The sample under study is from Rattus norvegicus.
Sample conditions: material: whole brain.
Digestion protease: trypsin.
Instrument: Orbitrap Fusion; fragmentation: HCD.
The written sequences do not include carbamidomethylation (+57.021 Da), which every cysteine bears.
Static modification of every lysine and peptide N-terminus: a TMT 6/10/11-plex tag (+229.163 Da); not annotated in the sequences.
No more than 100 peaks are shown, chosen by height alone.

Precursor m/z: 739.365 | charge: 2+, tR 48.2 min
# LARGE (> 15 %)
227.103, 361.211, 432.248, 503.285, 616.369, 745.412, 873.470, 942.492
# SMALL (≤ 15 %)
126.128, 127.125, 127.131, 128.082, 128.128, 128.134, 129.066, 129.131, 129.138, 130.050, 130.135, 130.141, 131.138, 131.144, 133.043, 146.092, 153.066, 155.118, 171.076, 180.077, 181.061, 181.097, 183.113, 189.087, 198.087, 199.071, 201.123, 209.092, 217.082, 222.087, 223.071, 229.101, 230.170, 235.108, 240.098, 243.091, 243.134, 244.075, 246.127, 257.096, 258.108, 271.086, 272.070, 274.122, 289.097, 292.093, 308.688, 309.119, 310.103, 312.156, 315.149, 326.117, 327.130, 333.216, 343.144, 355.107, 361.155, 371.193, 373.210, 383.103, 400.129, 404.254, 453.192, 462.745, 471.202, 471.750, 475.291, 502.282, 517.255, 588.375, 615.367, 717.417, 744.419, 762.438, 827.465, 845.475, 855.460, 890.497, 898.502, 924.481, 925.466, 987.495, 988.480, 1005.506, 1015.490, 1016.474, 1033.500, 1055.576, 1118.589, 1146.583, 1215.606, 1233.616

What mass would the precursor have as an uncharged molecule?
The neutral mass is 1476.715 Da, from (m/z − 1.00728) × 2.

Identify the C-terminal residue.
P (proline).

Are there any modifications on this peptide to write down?
No, none to report.

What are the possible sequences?
MAALEQCLSEP
Chance of being right: 0.99

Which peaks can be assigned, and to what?
361.211 [b1] | 432.248 [b2] | 503.285 [b3] | 616.369 [b4] | 745.412 [b5] | 873.470 [b6] | 1033.500 [b7] | 1146.583 [b8] | 1233.616 [b9] | 227.103 [y2-H2O] | 855.460 [b6-H2O] | 1015.490 [b7-H2O] | 1016.474 [b7-NH3] | 1215.606 [b9-H2O] | 333.216 [a1] | 404.254 [a2] | 475.291 [a3] | 588.375 [a4] | 717.417 [a5] | 845.475 [a6] | 1005.506 [a7] | 1118.589 [a8] | 183.113 [int LS-H2O] | 189.087 [int SE-CO] | 199.071 [int SE-H2O] | 201.123 [int LS] | 217.082 [int SE] | 240.098 [int EQ-H2O] | 243.134 [int LE] | 246.127 [int CL-CO] | 258.108 [int EQ] | 274.122 [int CL] | 289.097 [int QC] | 343.144 [int CLS-H2O] | 361.155 [int CLS] | 371.193 [int LEQ] | 133.043 [Imm-C(cam)] | 230.170 [cleaved tag] | 126.128 [tag reporter] | 127.125 [tag reporter] | 127.131 [tag reporter] | 128.128 [tag reporter] | 128.134 [tag reporter] | 129.131 [tag reporter] | 129.138 [tag reporter] | 130.135 [tag reporter] | 130.141 [tag reporter] | 131.138 [tag reporter] | 131.144 [tag reporter]

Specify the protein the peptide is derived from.
Neurochondrin (Ncdn, O35095), residues 719 to 729.

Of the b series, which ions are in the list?
b1, b2, b3, b4, b5, b6, b7, b8 and b9.